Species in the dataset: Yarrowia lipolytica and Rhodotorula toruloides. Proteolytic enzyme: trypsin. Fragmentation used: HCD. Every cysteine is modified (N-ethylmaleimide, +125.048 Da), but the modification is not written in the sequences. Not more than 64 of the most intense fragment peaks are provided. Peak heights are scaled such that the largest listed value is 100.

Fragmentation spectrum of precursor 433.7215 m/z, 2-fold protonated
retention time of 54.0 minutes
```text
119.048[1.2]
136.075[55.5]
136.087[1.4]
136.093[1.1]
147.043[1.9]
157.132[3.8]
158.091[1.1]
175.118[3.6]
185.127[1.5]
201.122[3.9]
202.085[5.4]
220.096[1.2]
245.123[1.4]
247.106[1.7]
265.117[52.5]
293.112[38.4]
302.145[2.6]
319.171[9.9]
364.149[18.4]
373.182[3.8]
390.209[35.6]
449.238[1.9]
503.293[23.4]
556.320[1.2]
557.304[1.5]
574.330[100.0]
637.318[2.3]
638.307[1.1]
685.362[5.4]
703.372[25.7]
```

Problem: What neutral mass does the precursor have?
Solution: Taking the proton mass 1.00728 off the m/z and then multiplying by 2 gives 865.428 Da.

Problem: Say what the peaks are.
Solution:
- y1 +R, 175.118
- y3 +GS, 319.171
- y4 +A, 390.209
- y5 +I, 503.293
- y6 +A, 574.330
- y7 +E, 703.372
- b2 +YE, 293.112
- b3 +A, 364.149
- y1-NH3, 158.091
- y2-NH3, 245.123
- y3-NH3, 302.145
- y4-NH3, 373.182
- y6-H2O, 556.320
- y6-NH3, 557.304
- y7-H2O, 685.362
- a2, 265.117
- AI-CO internal, 157.132
- AI internal, 185.127
- Imm-Y, 136.075

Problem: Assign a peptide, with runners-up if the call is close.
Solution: {"YEAIAGSR": 0.99}

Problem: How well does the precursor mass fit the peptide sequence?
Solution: Error -1.1 ppm vs. calculated m/z 433.7220.

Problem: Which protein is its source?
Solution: D-3-phosphoglycerate dehydrogenase (Rt10032_c02g0850, A0A511K908, Rhodotorula toruloides), residues 467 to 474; it is shared, with other genes numbering 2.

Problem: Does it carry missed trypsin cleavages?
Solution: No, none.

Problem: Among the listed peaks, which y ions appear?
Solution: y1, y3, y4, y5, y6 and y7.